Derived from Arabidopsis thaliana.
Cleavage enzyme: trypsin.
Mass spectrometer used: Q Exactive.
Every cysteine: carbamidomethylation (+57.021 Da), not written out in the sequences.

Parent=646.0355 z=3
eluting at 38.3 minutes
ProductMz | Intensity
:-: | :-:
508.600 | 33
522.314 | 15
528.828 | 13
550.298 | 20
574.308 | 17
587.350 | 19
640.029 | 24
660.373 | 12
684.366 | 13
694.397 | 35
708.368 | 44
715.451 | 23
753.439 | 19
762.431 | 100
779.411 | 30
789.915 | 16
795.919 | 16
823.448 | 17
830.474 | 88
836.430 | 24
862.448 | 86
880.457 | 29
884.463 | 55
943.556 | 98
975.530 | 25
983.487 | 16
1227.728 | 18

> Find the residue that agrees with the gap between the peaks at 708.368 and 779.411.
The gap equals 71.043 and corresponds to alanine (A), which has a residue mass of 71.037.

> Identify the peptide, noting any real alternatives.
{"ADLIHSAATILDKNNLVK": "99%"}

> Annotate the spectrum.
y5 = 587.350, y6 = 715.451, y7 = 830.474, y8 = 943.556, y9^2+ = 528.828, y14^2+ = 762.431, b5 = 550.298, b7 = 708.368, b8 = 779.411, b9 = 880.457, y14-18^2+ = 753.439, b9-18 = 862.448, b10-18 = 975.530, prec-18^3+ = 640.029

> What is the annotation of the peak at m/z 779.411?
That's b8 at m/z 779.411, in other words the first 8 residues (ADLIHSAA), charge 1+.

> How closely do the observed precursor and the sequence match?
The mass error is +3.0 ppm, as the calculated m/z is 646.0336.

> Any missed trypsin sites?
Missed sites: 1, after K13.

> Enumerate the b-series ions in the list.
b5, b7, b8 and b9.